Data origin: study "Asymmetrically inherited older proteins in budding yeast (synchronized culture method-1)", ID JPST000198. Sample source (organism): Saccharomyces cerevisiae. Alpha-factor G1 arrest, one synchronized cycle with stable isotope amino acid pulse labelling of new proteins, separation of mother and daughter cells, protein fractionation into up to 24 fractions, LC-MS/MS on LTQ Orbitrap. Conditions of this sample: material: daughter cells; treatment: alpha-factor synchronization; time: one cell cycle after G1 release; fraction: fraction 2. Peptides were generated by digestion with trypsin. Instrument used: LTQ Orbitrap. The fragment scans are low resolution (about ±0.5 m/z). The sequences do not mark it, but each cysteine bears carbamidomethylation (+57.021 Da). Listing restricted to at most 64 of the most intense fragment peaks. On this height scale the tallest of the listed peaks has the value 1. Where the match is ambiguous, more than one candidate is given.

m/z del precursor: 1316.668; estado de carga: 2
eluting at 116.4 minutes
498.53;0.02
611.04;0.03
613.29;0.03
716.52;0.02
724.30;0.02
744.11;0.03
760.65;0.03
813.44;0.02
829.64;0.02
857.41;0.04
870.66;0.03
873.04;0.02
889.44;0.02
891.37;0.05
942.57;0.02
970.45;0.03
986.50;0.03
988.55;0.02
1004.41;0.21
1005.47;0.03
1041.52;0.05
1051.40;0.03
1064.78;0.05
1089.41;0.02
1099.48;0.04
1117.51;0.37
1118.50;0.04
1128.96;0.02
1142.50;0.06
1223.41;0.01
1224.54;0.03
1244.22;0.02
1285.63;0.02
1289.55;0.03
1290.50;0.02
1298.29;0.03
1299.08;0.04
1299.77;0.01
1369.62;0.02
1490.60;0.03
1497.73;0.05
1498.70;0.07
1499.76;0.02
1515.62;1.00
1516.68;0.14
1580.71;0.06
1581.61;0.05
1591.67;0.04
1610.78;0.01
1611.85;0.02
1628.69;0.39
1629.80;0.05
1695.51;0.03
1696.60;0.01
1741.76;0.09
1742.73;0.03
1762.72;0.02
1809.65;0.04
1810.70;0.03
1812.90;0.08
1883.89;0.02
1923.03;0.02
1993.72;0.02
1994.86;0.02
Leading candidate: FIDEPFAAILPEFTGNGPNLDNLK (almost certain)
Modifications: none
Chemical formula: C122H182N28O37
Bond coverage: 8 of 23
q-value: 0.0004
Protein: D-arabinose dehydrogenase [NAD(P)+] heavy chain (ARA1, P38115)
Organism: Saccharomyces cerevisiae
Observed mass: 2631.321 Da
Order not shown by the fragments: F1-A7, P11-E12, G15-G17, P18-K24
Assigned peaks:
| m/z | ion |
|---|---|
| 813.44 | y7 |
| 1041.52 | y10 |
| 1142.50 | y11 |
| 1289.55 | y12 |
| 1515.62 | y14 |
| 1628.69 | y15 |
| 1741.76 | y16 |
| 1812.90 | y17 |
| 891.37 | b8 |
| 1004.41 | b9 |
| 1117.51 | b10 |
| 1490.60 | b13 |
| 1591.67 | b14 |
| 1497.73 | y14-H2O |
| 1498.70 | y14-NH3 |
| 1610.78 | y15-H2O |
| 1611.85 | y15-NH3 |
| 986.50 | b9-H2O |
| 1099.48 | b10-H2O |
| 1005.47 | b9 13C |
| 1118.50 | b10 13C |
| 1290.50 | y12 13C |
| 1499.76 | y14-NH3 13C |
| 1516.68 | y14 13C |
| 1629.80 | y15 13C |
| 1742.73 | y16 13C |